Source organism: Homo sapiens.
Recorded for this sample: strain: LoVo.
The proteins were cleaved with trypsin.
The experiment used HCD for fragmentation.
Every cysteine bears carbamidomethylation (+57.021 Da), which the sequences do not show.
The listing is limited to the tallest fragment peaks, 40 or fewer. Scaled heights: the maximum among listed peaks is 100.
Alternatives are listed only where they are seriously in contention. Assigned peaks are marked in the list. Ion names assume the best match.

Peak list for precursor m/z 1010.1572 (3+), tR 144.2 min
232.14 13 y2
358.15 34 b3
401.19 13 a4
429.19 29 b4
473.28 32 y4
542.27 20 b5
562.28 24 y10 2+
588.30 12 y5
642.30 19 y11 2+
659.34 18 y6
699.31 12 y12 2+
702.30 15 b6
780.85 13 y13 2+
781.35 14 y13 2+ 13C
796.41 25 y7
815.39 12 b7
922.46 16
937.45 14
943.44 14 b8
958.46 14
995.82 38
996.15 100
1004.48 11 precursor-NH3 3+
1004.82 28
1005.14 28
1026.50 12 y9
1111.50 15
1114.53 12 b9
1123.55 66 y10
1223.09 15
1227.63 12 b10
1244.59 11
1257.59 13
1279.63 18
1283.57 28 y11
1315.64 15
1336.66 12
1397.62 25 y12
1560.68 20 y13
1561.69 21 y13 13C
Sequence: YGHALCLQK[+43.0058]LLQYNCPTEHADLQGR (confidence 99%)
Chemical formula: C130H202N40O40S2 | Monoisotopic mass: 3027.4443 Da | Mass error: +1.8 ppm | Taxon: Homo sapiens | Neutral mass: 3027.450 Da | Residues the ladder does not order: Y1-H3, L11-Q12, T17-E18, L22-Q23, G24-R25